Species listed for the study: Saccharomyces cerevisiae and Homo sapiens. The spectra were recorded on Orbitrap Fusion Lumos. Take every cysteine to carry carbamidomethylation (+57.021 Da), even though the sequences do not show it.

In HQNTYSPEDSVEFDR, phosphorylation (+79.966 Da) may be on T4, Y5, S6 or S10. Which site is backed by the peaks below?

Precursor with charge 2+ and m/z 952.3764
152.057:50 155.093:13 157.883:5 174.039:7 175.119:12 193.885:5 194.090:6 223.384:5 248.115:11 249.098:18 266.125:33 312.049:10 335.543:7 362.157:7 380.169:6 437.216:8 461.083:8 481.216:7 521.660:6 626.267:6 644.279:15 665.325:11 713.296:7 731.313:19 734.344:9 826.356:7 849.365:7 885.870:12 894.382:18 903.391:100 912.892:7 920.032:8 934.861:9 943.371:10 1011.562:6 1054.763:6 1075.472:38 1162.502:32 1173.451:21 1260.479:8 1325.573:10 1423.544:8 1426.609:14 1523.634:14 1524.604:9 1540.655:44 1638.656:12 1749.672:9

S10 is the site: HQNTYSPEDS(+79.97)VEFDR. Ion(s) b6 at 731.313 and y9 at 1173.451: match for S10, no match for S6. For b5 at 644.279, b6 at 731.313 and y9 at 1173.451, S10 gives a match and placement on Y5 gives none. b5 at 644.279, b6 at 731.313 and y9 at 1173.451 will fit S10 but will not fit T4.

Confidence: 99%
Matched peaks: 175.119 is y1, 248.115 is b2-H2O, 249.098 is b2-NH3, 266.125 is b2, 362.157 is b3-H2O, 380.169 is b3, 437.216 is y3, 481.216 is b4, 626.267 is b5-H2O, 644.279 is b5, 665.325 is y5, 713.296 is b6-H2O, 731.313 is b6, 734.344 is y6-H3PO4, 903.391 is precursor-H3PO4(2+), 943.371 is precursor-H2O(2+), 1075.472 is y9-H3PO4, 1162.502 is y10-H3PO4, 1173.451 is y9, 1260.479 is y10, 1325.573 is y11-H3PO4, 1423.544 is y11, 1426.609 is y12-H3PO4, 1524.604 is y12, 1540.655 is y13-H3PO4, 1749.672 is y14-NH3